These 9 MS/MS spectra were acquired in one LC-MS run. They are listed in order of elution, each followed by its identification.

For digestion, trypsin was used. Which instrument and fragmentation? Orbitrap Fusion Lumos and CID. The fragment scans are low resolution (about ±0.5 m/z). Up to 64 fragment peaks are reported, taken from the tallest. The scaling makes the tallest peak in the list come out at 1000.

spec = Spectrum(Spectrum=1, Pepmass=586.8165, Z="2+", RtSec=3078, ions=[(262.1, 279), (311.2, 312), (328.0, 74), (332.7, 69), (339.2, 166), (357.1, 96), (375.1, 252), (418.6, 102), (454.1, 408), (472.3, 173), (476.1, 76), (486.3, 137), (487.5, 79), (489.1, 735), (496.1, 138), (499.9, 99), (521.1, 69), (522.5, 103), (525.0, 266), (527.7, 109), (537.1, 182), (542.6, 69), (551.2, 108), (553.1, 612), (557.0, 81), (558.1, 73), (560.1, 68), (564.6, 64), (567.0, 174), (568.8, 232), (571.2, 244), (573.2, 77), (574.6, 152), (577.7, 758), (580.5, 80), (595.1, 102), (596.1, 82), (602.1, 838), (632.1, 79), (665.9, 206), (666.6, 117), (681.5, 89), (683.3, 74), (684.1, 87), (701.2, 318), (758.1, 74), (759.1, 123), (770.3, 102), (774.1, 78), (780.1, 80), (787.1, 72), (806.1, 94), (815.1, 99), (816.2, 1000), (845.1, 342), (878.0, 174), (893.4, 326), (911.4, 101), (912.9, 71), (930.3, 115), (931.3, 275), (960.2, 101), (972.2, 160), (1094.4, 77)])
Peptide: EAGVDVLNISR
Confidence: 99%
Explained peaks:
| m/z | ion |
|---|---|
| 262.1 | y2 |
| 339.2 | b4-H2O |
| 357.1 | b4 |
| 375.1 | y3 |
| 454.1 | b5-H2O |
| 489.1 | y4 |
| 553.1 | b6-H2O |
| 571.2 | b6 |
| 577.7 | p-H2O(2+) |
| 602.1 | y5 |
| 683.3 | y6-H2O |
| 684.1 | b7 |
| 701.2 | y6 |
| 780.1 | b8-H2O |
| 816.2 | y7 |
| 893.4 | b9-H2O |
| 911.4 | b9 |
| 972.2 | y9 |

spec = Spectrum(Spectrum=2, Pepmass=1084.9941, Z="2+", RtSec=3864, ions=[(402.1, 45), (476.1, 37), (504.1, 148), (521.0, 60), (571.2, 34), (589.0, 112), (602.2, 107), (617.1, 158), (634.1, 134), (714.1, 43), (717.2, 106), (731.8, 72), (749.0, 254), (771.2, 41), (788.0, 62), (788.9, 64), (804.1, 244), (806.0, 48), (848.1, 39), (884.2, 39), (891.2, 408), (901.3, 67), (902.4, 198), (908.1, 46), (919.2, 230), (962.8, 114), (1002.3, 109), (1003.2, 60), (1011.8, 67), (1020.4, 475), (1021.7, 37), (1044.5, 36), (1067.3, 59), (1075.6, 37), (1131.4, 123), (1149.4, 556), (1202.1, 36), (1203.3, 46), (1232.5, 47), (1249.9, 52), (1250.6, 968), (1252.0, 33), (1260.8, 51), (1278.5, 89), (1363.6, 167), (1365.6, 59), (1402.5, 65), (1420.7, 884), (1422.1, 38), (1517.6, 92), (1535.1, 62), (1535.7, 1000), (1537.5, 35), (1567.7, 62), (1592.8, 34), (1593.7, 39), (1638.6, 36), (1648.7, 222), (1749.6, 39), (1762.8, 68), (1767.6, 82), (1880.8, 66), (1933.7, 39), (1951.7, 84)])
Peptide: YGDANIDGLTEESSDAELAAK
Confidence: 99%
Explained peaks:
| m/z | ion |
|---|---|
| 402.1 | y4 |
| 504.1 | b5-NH3 |
| 521.0 | b5 |
| 602.2 | y6 |
| 617.1 | b6-NH3 |
| 634.1 | b6 |
| 717.2 | y7 |
| 749.0 | b7 |
| 788.0 | b8-H2O |
| 804.1 | y8 |
| 806.0 | b8 |
| 891.2 | y9 |
| 901.3 | b9-H2O |
| 902.4 | b9-NH3 |
| 919.2 | b9 |
| 1002.3 | b10-H2O or y10-H2O |
| 1020.4 | y10 |
| 1131.4 | b11-H2O or y11-H2O |
| 1149.4 | y11 |
| 1232.5 | y12-H2O |
| 1250.6 | y12 |
| 1278.5 | b12 |
| 1363.6 | y13 |
| 1365.6 | b13 |
| 1402.5 | y14-H2O |
| 1420.7 | y14 |
| 1517.6 | y15-H2O |
| 1535.7 | y15 |
| 1567.7 | b15 |
| 1638.6 | b16 |
| 1648.7 | y16 |
| 1749.6 | b17-H2O |
| 1762.8 | y17 |
| 1767.6 | b17 |
| 1880.8 | b18 |
| 1933.7 | b19-H2O |
| 1951.7 | b19 |

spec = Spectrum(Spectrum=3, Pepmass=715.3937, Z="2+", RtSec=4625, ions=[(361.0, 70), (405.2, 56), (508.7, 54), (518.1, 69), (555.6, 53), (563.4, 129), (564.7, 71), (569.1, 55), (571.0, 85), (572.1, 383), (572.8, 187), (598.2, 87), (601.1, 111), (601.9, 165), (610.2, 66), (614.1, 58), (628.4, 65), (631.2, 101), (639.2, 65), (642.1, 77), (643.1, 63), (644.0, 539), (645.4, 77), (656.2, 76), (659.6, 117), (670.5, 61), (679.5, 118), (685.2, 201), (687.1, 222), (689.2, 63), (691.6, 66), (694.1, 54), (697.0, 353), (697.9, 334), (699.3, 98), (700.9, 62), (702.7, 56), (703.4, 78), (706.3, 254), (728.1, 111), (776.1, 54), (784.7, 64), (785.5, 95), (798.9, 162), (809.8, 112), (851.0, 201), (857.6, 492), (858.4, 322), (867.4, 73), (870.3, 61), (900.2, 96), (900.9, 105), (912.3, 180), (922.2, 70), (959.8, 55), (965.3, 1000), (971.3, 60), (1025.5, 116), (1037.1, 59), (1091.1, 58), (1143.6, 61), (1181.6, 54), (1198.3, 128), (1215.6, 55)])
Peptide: AYGLILNGGPLEGR
Confidence: 99%
Explained peaks:
| m/z | ion |
|---|---|
| 361.0 | y3 |
| 405.2 | b4 |
| 518.1 | b5 |
| 571.0 | y5 |
| 598.2 | y12(2+) |
| 610.2 | y6-H2O |
| 631.2 | b6 |
| 685.2 | y7 |
| 706.3 | p-H2O(2+) |
| 912.3 | y9 |
| 1025.5 | y10 |
| 1181.6 | b12-NH3 |
| 1198.3 | b12 |

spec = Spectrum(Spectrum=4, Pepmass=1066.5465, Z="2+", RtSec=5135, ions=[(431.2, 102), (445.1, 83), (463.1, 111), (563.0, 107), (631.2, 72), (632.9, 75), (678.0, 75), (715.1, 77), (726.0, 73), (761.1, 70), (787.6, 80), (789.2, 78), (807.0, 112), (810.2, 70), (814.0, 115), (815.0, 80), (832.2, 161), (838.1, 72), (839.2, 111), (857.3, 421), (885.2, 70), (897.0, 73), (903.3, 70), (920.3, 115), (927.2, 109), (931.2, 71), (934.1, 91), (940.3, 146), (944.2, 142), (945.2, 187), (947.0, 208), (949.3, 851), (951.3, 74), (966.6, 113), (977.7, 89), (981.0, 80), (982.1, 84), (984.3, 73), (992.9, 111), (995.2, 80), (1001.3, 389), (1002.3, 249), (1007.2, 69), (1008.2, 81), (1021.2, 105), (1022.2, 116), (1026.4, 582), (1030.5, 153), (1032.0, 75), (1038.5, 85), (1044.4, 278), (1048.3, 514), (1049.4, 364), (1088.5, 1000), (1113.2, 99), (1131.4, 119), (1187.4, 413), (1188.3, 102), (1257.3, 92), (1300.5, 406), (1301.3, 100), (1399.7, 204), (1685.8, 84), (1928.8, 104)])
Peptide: FSPDGTQVLVSGSPESLGGIGK
Confidence: 99%
Explained peaks:
| m/z | ion |
|---|---|
| 431.2 | y5 |
| 631.2 | y7 |
| 715.1 | b7-H2O |
| 814.0 | b8-H2O |
| 832.2 | b8 |
| 839.2 | y9-H2O |
| 857.3 | y9 |
| 927.2 | b9-H2O or y10-NH3 |
| 940.3 | y20-H2O(2+) |
| 944.2 | y10 |
| 945.2 | b9 |
| 949.3 | y20(2+) |
| 984.3 | y11-NH3 |
| 992.9 | y21(2+) |
| 1001.3 | y11 |
| 1002.3 | y11 isotope |
| 1026.4 | b10-H2O |
| 1044.4 | b10 |
| 1088.5 | y12 |
| 1113.2 | b11-H2O |
| 1131.4 | b11 |
| 1187.4 | y13 |
| 1257.3 | b13-H2O |
| 1300.5 | y14 |
| 1301.3 | y14 isotope |
| 1399.7 | y15 |
| 1685.8 | y18 |
| 1928.8 | b20 |

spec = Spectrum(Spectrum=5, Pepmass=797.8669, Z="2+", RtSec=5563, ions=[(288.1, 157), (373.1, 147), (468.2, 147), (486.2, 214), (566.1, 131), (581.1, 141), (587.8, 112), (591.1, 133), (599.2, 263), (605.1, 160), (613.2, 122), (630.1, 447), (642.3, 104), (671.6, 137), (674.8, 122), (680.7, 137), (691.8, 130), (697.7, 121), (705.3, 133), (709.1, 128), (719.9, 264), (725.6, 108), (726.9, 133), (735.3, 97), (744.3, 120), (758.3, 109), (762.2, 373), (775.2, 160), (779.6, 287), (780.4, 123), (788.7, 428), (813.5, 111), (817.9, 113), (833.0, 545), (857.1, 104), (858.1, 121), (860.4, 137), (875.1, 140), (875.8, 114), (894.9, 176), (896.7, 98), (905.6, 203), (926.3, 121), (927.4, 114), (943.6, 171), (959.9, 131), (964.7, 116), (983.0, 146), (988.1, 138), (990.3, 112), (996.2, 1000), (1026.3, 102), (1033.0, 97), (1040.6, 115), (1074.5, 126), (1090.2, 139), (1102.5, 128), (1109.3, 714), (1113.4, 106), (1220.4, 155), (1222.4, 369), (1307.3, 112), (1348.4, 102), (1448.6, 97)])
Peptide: GSDIILYIDDDC[Nethylmaleimide]K
Confidence: 99%
Explained peaks:
| m/z | ion |
|---|---|
| 373.1 | b4 |
| 468.2 | b5-H2O |
| 486.2 | b5 |
| 581.1 | b6-H2O |
| 599.2 | b6 |
| 605.1 | y4 |
| 719.9 | y5 |
| 744.3 | b7-H2O |
| 762.2 | b7 |
| 788.7 | p-H2O(2+) |
| 833.0 | y6 |
| 990.3 | b9 |
| 996.2 | y7 |
| 1109.3 | y8 |
| 1220.4 | b11 |
| 1222.4 | y9 |
| 1448.6 | b12 |

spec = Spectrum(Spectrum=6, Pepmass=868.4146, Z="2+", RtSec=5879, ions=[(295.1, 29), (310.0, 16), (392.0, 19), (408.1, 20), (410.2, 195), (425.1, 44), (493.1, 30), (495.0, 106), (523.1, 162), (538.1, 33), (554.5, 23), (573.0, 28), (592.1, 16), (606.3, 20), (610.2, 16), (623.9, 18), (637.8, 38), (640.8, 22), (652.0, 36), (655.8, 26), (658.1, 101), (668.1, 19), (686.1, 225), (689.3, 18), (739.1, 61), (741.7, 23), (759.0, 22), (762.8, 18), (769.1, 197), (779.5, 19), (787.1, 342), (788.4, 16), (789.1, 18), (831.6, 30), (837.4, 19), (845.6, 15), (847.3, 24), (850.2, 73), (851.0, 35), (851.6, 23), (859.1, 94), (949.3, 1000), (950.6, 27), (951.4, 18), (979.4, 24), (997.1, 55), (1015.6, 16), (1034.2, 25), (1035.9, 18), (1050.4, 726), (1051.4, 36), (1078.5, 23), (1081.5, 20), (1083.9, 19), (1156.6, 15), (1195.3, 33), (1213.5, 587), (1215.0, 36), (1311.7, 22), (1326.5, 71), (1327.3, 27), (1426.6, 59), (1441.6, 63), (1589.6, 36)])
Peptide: MYDIYTPLSNLDYK
Confidence: 99%
Explained peaks:
| m/z | ion |
|---|---|
| 295.1 | b2 |
| 310.0 | y2 |
| 392.0 | b3-H2O |
| 408.1 | y3-NH3 |
| 410.2 | b3 |
| 425.1 | y3 |
| 495.0 | a4 |
| 523.1 | b4 |
| 538.1 | y4 |
| 658.1 | a5 |
| 668.1 | b5-H2O |
| 686.1 | b5 |
| 739.1 | y6 |
| 769.1 | b6-H2O |
| 787.1 | b6 |
| 859.1 | p-H2O(2+) |
| 949.3 | y8 |
| 979.4 | b8-H2O |
| 1050.4 | y9 |
| 1051.4 | y9 isotope |
| 1213.5 | y10 |
| 1311.7 | b11 |
| 1326.5 | y11 |
| 1327.3 | y11 isotope |
| 1426.6 | b12 |
| 1441.6 | y12 |
| 1589.6 | b13 |

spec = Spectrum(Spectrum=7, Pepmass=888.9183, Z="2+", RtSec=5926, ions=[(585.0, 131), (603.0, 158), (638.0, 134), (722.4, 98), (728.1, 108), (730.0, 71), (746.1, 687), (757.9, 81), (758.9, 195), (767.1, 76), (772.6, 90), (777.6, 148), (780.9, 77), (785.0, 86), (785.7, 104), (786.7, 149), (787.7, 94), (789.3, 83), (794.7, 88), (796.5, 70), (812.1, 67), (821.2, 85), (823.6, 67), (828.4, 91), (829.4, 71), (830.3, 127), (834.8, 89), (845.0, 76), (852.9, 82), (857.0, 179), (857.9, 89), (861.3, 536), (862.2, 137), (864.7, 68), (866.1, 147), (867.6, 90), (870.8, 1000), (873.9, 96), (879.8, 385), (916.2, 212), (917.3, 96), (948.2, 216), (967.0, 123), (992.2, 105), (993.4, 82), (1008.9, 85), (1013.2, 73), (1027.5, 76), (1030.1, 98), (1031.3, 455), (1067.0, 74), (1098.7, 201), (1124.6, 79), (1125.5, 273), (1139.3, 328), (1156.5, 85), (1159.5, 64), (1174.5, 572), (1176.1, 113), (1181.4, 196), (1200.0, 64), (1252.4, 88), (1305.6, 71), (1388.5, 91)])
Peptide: VFDYIFMDPPYNQK
Confidence: 90%
Explained peaks:
| m/z | ion |
|---|---|
| 638.0 | b5 |
| 746.1 | y6 |
| 767.1 | b6-H2O |
| 861.3 | y7 |
| 862.2 | y7 isotope |
| 879.8 | p-H2O(2+) |
| 916.2 | b7 |
| 917.3 | b7 isotope |
| 992.2 | y8 |
| 993.4 | y8 isotope |
| 1013.2 | b8-H2O |
| 1031.3 | b8 |
| 1139.3 | y9 |
| 1252.4 | y10 |
| 1388.5 | b11 |

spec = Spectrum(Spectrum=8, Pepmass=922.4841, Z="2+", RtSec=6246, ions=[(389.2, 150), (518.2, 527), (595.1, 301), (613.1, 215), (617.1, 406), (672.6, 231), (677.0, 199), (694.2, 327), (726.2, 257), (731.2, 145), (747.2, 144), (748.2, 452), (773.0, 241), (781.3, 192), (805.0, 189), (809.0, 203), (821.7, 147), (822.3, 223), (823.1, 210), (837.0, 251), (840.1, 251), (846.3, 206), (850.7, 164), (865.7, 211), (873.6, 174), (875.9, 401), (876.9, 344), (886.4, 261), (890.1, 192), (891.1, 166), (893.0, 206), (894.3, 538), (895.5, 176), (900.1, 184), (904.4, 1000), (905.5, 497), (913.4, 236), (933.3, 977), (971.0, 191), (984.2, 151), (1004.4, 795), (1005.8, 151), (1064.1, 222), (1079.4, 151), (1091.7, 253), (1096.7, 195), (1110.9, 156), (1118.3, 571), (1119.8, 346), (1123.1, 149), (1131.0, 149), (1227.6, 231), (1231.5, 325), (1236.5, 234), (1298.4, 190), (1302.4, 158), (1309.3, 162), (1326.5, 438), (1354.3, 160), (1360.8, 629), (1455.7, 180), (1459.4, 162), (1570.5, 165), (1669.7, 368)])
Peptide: GILTVELNAGQMVEDVR
Confidence: 99%
Explained peaks:
| m/z | ion |
|---|---|
| 389.2 | y3 |
| 518.2 | y4 |
| 595.1 | b6-H2O |
| 613.1 | b6 |
| 617.1 | y5 |
| 726.2 | b7 |
| 731.2 | y6-NH3 |
| 748.2 | y6 |
| 822.3 | b8-H2O |
| 894.3 | y16(2+) or b9-NH3 |
| 913.4 | p-H2O(2+) |
| 933.3 | y8 |
| 1004.4 | y9 |
| 1079.4 | b11-NH3 |
| 1118.3 | y10 |
| 1227.6 | b12 |
| 1231.5 | y11 |
| 1326.5 | b13 |
| 1360.8 | y12 |
| 1455.7 | b14 |
| 1459.4 | y13 |
| 1570.5 | b15 |
| 1669.7 | b16 |

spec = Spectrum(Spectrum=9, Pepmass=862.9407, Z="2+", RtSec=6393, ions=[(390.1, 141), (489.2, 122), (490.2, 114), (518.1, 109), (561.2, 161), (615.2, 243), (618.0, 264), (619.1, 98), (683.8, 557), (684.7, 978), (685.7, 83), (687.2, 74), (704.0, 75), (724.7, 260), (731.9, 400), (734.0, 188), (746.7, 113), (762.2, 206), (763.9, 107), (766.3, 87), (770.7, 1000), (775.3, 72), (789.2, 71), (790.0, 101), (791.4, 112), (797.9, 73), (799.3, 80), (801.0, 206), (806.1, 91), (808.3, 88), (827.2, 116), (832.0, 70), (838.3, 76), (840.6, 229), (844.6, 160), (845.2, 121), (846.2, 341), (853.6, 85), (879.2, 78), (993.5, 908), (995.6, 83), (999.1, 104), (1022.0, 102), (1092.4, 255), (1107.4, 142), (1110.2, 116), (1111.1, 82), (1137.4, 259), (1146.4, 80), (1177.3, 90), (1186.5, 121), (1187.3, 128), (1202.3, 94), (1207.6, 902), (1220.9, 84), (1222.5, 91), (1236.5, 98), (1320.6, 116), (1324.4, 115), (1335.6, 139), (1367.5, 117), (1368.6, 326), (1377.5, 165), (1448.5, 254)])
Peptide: IYAGIDVFDIEVNEK
Confidence: 99%
Explained peaks:
| m/z | ion |
|---|---|
| 390.1 | y3 |
| 489.2 | y4 |
| 518.1 | b5 |
| 615.2 | b6-H2O |
| 618.0 | y5 |
| 619.1 | y5 isotope |
| 724.7 | y13(2+) |
| 846.2 | y7 |
| 879.2 | b8 |
| 993.5 | y8 |
| 1092.4 | y9 |
| 1107.4 | b10 |
| 1207.6 | y10 |
| 1236.5 | b11 |
| 1320.6 | y11 |
| 1335.6 | b12 |
| 1377.5 | y12 |
| 1448.5 | y13 |